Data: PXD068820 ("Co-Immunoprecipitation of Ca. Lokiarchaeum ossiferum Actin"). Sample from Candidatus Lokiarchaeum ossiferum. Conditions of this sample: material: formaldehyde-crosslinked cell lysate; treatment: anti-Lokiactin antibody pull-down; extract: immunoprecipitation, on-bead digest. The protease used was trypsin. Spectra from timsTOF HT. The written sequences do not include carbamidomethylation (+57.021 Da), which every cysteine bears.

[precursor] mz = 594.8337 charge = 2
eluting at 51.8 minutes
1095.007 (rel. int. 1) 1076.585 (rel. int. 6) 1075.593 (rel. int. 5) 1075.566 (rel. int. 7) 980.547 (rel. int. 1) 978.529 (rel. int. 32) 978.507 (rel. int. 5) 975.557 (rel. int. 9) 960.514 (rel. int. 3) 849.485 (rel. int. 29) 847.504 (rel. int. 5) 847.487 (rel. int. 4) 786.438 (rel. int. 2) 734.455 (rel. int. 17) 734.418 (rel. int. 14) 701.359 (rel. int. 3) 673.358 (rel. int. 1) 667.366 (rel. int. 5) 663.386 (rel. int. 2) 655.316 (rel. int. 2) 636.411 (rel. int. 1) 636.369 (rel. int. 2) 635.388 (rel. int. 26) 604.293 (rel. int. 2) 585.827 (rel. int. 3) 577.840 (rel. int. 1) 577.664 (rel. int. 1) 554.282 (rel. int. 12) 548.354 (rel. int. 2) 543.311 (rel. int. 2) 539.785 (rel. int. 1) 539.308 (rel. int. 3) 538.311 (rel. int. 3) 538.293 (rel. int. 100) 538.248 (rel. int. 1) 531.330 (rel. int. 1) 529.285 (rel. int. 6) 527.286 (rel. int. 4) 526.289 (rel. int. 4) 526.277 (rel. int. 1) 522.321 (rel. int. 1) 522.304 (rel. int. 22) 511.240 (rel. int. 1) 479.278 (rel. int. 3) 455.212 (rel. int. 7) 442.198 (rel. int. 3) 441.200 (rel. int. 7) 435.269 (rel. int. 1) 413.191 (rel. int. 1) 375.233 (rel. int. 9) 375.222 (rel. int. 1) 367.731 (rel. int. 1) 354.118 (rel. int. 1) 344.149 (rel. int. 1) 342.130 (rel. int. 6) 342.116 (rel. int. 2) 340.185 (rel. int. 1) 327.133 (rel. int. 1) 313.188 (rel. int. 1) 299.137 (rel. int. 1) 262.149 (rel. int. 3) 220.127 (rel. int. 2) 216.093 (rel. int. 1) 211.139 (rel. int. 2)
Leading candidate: LPEDVLFLSR
Assignment confidence: 99%
Lower-ranked matches: n/a
Mods: none
Calculated monoisotopic mass: 1187.6550 Da
Precursor error: -1.8 ppm
Intensity explained: 73%
Bond coverage: 8 of 9
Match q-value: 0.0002
From protein: Small ribosomal subunit protein uS15 (rps15, A0ABY6HJY6)
Taxon: Candidatus Lokiarchaeum
Order not fixed by the main ion series: S9-R10
Explained peaks:
ion	m/z
y2	262.149
b3	340.185
internal-PED	342.130
y6++	367.731
y3	375.233
internal-PEDV	441.200
b4	455.212
y4	522.304
a5	526.289
y9-H2O++	529.285
y9++	538.293
b5	554.282
prec-H2O++	585.827
y5	635.388
b6	667.366
y6	734.455
y7	849.485
y8-H2O	960.514
y8	978.529
y9	1075.566